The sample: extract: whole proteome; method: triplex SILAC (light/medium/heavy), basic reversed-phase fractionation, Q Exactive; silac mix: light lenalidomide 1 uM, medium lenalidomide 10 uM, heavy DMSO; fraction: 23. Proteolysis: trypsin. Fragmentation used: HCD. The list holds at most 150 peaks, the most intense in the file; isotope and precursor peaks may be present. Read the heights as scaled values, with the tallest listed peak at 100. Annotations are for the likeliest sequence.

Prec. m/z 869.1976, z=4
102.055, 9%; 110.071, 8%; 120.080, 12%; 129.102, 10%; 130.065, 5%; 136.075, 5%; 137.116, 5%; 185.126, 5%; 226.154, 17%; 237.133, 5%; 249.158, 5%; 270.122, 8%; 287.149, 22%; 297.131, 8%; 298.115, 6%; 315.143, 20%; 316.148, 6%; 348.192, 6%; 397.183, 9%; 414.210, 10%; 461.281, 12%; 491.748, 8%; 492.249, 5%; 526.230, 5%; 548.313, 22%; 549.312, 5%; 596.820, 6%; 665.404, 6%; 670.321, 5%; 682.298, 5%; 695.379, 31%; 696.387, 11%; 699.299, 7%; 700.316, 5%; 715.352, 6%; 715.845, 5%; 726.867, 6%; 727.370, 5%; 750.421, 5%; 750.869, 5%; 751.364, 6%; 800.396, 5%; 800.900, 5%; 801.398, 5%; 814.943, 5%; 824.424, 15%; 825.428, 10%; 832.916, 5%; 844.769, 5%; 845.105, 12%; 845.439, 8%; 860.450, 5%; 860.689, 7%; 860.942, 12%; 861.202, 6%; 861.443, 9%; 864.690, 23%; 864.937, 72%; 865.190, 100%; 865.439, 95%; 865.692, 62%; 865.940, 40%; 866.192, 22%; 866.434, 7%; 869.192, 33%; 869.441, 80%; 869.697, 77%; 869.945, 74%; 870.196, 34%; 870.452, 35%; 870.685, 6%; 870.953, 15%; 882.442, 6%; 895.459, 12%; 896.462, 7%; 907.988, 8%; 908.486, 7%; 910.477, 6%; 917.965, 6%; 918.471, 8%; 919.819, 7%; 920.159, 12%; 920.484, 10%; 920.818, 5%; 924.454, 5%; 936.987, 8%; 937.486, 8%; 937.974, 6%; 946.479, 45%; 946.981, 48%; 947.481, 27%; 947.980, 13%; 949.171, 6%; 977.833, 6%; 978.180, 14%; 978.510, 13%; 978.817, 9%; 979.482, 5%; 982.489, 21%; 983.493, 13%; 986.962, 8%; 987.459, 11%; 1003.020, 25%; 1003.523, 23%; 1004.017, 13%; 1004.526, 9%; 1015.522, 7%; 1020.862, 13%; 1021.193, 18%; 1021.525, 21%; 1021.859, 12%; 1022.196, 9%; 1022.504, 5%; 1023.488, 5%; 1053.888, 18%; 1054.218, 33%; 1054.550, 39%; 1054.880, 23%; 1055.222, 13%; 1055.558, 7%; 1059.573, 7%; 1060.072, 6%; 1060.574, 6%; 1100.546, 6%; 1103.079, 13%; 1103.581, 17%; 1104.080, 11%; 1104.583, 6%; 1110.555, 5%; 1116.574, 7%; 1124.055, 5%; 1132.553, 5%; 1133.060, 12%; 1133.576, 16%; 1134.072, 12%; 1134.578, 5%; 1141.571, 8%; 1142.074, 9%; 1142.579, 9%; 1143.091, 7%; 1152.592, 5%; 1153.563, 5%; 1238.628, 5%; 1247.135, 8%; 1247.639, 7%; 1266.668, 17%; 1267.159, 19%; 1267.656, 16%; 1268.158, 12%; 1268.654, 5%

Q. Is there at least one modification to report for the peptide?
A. No modification to report.

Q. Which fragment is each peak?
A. y4 461.281, y5 +S 548.313, y6 +F 695.379, y6^2 348.192, y7 +E 824.424, y8 +A 895.459, y9 +S 982.489, y9^2 491.748, y11^2 +PL 596.820, y18^2 917.965, y19^2 +G 946.479, y20^2 +L 1003.020, y21^2 +L 1059.573, y22^2 +S 1103.079, y23^2 +V 1152.592, y25^2 +PM 1266.668, y25^3 844.769, y27^3 +PK 919.819, y29^3 +SS 977.833, y30^3 +E 1020.862, y31^3 +V 1053.888, b2 +QW 315.143, b3 +V 414.210, b22^2 1141.571, b25^3 +PLS 860.450, y1-H2O 129.102, y17-H2O^2 865.439, y19-NH3^2 937.974, b2-H2O 297.131, b2-NH3 298.115, b3-NH3 397.183, b4-NH3 526.230, b6-H2O 699.299, b8-H2O 924.454, b9-NH3 1022.504, b12-NH3^2 670.321, b13-NH3^2 726.867, b22-H2O^2 1132.553, b22-NH3^2 1133.060, a2 287.149, prec-H2O^4 864.690, prec-NH3^4 864.937, prec^4 869.192, internal PK 226.154, internal VES 316.148, Imm-E 102.055, Imm-F 120.080, y9^2 13C 492.249, y5 13C 549.312, y6 13C 696.387, b13-NH3^2 13C 727.370, y7 13C 825.428, y25^3 13C 845.105, y25^3 13C2 845.439, prec-NH3^4 13C 865.190, y17-H2O^2 13C 865.940, prec^4 13C 869.441, prec^4 13C2 869.697, prec^4 13C3 869.945, y8 13C 896.462, y18^2 13C 918.471, y27^3 13C 920.159, y19^2 13C 946.981, y19^2 13C2 947.481, y19^2 13C3 947.980, y9 13C 983.493, y20^2 13C 1003.523, y20^2 13C2 1004.017, y20^2 13C3 1004.526, y30^3 13C 1021.193, y30^3 13C2 1021.525, y30^3 13C3 1021.859, y31^3 13C 1054.218, y31^3 13C2 1054.550, y31^3 13C3 1054.880, y21^2 13C 1060.072, y21^2 13C2 1060.574, y22^2 13C 1103.581, y22^2 13C2 1104.080, y22^2 13C3 1104.583, b22^2 13C 1142.074, b22^2 13C2 1142.579, b22^2 13C3 1143.091, y25^2 13C 1267.159, y25^2 13C2 1267.656, y25^2 13C3 1268.158

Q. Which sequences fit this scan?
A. QWVESSPKPMVSLLGSGRPTGSPLSAEFSGTRK
Confidence in the match: 99%